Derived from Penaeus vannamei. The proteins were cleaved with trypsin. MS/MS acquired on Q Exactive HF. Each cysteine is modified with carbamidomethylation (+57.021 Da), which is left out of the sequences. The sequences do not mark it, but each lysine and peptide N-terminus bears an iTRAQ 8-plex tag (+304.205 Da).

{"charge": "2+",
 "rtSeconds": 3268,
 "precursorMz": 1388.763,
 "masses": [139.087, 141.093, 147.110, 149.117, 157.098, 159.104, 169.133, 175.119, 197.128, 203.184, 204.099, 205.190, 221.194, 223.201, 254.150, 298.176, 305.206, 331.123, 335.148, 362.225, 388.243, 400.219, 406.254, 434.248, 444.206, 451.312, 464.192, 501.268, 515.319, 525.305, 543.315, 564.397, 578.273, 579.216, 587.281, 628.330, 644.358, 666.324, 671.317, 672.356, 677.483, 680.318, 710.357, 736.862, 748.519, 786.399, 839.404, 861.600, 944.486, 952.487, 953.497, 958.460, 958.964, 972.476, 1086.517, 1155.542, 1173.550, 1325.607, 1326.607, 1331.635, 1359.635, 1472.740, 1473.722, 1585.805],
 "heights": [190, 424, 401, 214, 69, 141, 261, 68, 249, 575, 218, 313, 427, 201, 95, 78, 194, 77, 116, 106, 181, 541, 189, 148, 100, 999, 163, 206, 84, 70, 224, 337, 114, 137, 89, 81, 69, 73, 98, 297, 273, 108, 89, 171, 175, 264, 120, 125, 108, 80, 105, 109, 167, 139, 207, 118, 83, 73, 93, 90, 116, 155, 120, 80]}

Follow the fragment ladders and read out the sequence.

For the precursor at m/z 1388.763 in charge state 2+, the neutral mass is 2775.511 Da.

With water plus a proton (19.018) as the starting point, the y ladder from the C-terminus reads:
y1 451.312: +432.294 = K(+304.21)
y2 564.397: +113.085 = L/I
y3 677.483: +113.086 = L/I
y4 748.519: +71.036 = A
y5 861.600: +113.081 = L/I
MH+ minus the last y ion: 1914.92 = residues not identified by this step

b series | from N-terminus | start H+ (1.007):
b1 406.254: +405.247 = T with the terminal +304.21
b2 543.315: +137.061 = H
b3 672.356: +129.041 = E
b4 786.399: +114.043 = N
b5 972.476: +186.077 = W
b6 1086.517: +114.041 = N
b7 1173.550: +87.033 = S
b8 1359.635: +186.085 = W
b10 1585.805: +226.170 = perhaps L/I + L/I

Between the cleavages of b 1585.805 and y 861.600, by the precursor mass: 330.12 = residues not identified by this step

Putting the steps together: THENWNSW{226.170}{330.12}LALLK. This is not a full sequence. L = Leu or Ile.

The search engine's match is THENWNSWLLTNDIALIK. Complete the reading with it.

226.170: LL, 226.168 by calculation
330.12: TND, 330.118 by calculation
The whole peptide comes to 2775.517 Da, against 2775.511 measured.

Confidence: almost certain, 99%
Annotated peaks: 451.312 y(1)+; 564.397 y(2)+; 677.483 y(3)+; 748.519 y(4)+; 861.600 y(5)+; 406.254 b(1)+; 543.315 b(2)+; 672.356 b(3)+; 786.399 b(4)+; 972.476 b(5)+; 1086.517 b(6)+; 1173.550 b(7)+; 1359.635 b(8)+; 736.862 b(9)++; 1585.805 b(10)+; 958.460 b(13)++; 525.305 b(2)-H2O+; 1155.542 b(7)-H2O+; 515.319 a(2)+; 644.358 a(3)+; 944.486 a(5)+; 1331.635 a(8)+; 331.123 int. TND; 444.206 int. LTND; 958.964 b(13)++ isotope